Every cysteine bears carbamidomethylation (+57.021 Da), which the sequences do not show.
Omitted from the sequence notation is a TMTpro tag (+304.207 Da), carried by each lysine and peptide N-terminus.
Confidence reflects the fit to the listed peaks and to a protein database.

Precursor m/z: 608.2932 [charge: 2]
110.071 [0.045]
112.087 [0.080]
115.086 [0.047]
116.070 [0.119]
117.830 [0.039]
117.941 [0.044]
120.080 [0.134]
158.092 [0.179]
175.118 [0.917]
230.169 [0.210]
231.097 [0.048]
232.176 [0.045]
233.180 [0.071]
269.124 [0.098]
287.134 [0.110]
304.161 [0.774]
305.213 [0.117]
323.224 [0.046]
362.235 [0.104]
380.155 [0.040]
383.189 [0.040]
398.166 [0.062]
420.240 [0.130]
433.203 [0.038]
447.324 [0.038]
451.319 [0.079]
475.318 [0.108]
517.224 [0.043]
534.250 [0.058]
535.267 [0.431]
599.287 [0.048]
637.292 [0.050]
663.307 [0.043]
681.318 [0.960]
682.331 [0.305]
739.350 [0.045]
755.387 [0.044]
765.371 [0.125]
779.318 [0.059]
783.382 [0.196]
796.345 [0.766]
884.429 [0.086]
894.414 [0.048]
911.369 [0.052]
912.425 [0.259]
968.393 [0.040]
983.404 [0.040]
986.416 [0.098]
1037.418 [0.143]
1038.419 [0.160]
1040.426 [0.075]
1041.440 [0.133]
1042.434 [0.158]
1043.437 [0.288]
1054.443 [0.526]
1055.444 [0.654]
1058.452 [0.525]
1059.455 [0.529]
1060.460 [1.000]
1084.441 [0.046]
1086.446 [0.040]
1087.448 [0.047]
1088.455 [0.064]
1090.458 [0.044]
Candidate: DDFTEER
Estimated probability: 0.99
Formula: C45[13C]7H79N11[15N]2O20
Monoisotopic mass: 1214.5740 Da
Mass error: -1.8 ppm
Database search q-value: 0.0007
Protein's organism: Homo sapiens
Measured neutral mass: 1214.572 Da
Annotated peaks:
112.087 → imm(R-NH3)
120.080 → imm(F)
158.092 → y1-NH3
175.118 → y1
231.097 → int TE
287.134 → y2-NH3
304.161 → y2
305.213 → cleaved tag
420.240 → b1
433.203 → y3
517.224 → y4-NH3
534.250 → y4
535.267 → b2
599.287 → precursor-H2O²⁺
663.307 → y5-H2O
681.318 → y5
682.331 → b3
755.387 → a4
765.371 → b4-H2O
779.318 → y6-NH3
783.382 → b4
796.345 → y6
884.429 → a5
894.414 → b5-H2O
912.425 → b5

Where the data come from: The sample was taken from Homo sapiens. Cleaved with trypsin. How were the spectra acquired? On Orbitrap Exploris 480, using HCD.